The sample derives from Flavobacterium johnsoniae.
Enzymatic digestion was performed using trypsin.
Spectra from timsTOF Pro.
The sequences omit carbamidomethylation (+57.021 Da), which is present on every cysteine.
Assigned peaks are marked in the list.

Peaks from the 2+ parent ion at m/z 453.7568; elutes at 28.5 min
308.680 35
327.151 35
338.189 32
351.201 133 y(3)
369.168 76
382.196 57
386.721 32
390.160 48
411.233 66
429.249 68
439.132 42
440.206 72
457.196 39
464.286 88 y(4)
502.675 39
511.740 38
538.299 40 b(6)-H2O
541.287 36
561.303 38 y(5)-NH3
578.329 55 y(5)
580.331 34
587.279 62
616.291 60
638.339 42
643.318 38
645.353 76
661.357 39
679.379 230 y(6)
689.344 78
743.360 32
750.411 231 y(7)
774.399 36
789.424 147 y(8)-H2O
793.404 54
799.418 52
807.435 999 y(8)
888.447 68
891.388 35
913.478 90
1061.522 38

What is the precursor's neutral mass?
A neutral mass of 905.499 Da follows from (m/z − 1.00728) × 2.

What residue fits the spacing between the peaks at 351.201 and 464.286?
The spacing of 113.085 matches leucine or isoleucine (L/I), whose residue mass is 113.084.

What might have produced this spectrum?
1. VGATNLFGK (confident, 99%)

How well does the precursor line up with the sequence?
theoretical_mz=453.7558; error=+2.2 ppm.

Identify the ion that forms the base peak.
m/z 807.435 is due to y(8), that is, the last 8 residues (GATNLFGK), charge 1+.

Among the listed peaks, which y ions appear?
y3, y4, y5, y6, y7 and y8.